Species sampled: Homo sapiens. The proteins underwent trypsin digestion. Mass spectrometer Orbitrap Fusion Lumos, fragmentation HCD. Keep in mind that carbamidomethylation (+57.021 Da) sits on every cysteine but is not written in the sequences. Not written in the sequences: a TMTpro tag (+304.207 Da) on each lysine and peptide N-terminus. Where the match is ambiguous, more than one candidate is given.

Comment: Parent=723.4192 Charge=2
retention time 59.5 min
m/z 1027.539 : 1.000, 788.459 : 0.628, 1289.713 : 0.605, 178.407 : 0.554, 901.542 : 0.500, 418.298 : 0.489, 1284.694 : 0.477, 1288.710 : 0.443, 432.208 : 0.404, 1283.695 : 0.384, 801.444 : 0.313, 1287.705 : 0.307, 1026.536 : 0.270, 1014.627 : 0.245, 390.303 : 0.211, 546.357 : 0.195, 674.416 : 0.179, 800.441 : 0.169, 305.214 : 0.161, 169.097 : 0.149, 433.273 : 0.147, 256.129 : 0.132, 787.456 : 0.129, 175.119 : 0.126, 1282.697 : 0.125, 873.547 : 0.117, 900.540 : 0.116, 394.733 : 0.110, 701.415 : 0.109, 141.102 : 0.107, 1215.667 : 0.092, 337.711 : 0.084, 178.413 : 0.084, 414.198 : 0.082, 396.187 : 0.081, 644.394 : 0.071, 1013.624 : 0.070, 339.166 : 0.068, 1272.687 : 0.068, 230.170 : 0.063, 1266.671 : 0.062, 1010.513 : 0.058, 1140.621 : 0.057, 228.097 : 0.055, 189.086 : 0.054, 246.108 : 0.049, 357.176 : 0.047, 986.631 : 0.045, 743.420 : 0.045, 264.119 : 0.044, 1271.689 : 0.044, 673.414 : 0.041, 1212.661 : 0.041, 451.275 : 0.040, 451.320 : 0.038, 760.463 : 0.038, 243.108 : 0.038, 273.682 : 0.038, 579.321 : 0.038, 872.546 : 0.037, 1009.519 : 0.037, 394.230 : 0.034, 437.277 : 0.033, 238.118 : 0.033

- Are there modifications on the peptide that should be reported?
  Nope.

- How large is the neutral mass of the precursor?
  Take the m/z, subtract 1.00728, multiply what remains by 2, and you get 1444.824 Da.

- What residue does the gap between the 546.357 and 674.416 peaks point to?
  gap=128.059; residue=glutamine (Q); residue mass=128.059

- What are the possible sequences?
  GALQNIIPASTG [0.99]

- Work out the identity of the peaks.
  238.118 -> int PAS-18 | 246.108 -> y(3)-18 | 256.129 -> int PAS | 264.119 -> y(3) | 305.214 -> whole tag | 357.176 -> int PAST | 414.198 -> y(5)-18 | 432.208 -> y(5) | 433.273 -> b(2) | 546.357 -> b(3) | 674.416 -> b(4) | 760.463 -> a(5) | 788.459 -> b(5) | 873.547 -> a(6) | 901.542 -> b(6) | 986.631 -> a(7) | 1014.627 -> b(7)

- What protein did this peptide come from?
  Glyceraldehyde-3-phosphate dehydrogenase (GAPDH, P04406), residues 201 to 212.

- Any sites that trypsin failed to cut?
  None.

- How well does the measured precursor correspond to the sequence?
  The mass error is +1.9 ppm, as the calculated m/z is 723.4178.

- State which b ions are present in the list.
  b2, b3, b4, b5, b6 and b7.